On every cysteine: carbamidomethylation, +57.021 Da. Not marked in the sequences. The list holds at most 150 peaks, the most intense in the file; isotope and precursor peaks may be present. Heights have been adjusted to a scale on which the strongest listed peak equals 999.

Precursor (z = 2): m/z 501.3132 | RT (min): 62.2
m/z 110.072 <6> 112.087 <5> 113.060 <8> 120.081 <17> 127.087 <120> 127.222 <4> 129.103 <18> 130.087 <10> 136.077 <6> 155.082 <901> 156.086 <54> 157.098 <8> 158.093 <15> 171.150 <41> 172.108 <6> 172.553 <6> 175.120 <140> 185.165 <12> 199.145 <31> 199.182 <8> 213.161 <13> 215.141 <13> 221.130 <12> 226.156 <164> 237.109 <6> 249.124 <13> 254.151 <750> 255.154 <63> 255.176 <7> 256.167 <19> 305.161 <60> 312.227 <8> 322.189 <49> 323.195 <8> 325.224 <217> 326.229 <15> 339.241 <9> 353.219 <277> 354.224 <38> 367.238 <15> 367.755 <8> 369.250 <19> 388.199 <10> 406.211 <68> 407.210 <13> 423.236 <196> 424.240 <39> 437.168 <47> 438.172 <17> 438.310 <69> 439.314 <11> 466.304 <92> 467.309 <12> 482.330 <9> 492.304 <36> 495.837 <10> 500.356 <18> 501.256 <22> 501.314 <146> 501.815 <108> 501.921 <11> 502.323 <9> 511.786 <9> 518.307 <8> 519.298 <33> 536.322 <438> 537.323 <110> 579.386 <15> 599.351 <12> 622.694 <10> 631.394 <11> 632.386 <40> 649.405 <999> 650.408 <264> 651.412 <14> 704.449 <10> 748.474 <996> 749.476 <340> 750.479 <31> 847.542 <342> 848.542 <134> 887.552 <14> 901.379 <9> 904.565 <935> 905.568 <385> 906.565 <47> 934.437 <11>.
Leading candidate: PGVVLLTFR
Probability correct: 0.99
Modified residues: none | Calculated monoisotopic mass: 1000.6070 Da | Mass error: +4.9 ppm | Protein match: C-C motif chemokine 22 (CCL22, O00626) | Location: 63-71 | Taxon: Homo sapiens | Measured neutral mass: 1000.612 Da
Peak annotations: 112.087 = immonium R-NH3 | 120.081 = immonium F | 127.087 = a2 | 129.103 = internal GV-CO | 155.082 = b2 | 156.086 = b2 13C | 157.098 = internal GV | 158.093 = y1-NH3 | 171.150 = internal VV-CO | 175.120 = y1 | 185.165 = internal VL-CO | 199.145 = internal VV | 213.161 = internal VL | 215.141 = internal LT | 221.130 = internal TF-CO | 226.156 = a3 | 249.124 = internal TF | 254.151 = b3 | 255.154 = b3 13C | 256.167 = internal GVV | 305.161 = y2-NH3 | 312.227 = internal VVL | 322.189 = y2 | 323.195 = y2 13C | 325.224 = a4 | 326.229 = a4 13C | 353.219 = b4 | 354.224 = b4 13C | 369.250 = internal GVVL | 406.211 = y3-NH3 | 407.210 = y3-NH3 13C | 423.236 = y3 | 424.240 = y3 13C | 438.310 = a5 | 439.314 = a5 13C | 466.304 = b5 | 467.309 = b5 13C | 492.304 = parent-H2O++ | 501.314 = parent++ | 501.815 = parent++ 13C | 518.307 = y4-H2O | 519.298 = y4-NH3 | 536.322 = y4 | 537.323 = y4 13C | 579.386 = b6 | 631.394 = y5-H2O | 649.405 = y5 | 650.408 = y5 13C | 651.412 = y5 13C2 | 748.474 = y6 | 749.476 = y6 13C | 750.479 = y6 13C2 | 847.542 = y7 | 848.542 = y7 13C | 904.565 = y8 | 905.568 = y8 13C | 906.565 = y8 13C2

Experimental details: Sampled organism(s): Homo sapiens. The protease used was trypsin. Fragmentation technique: HCD.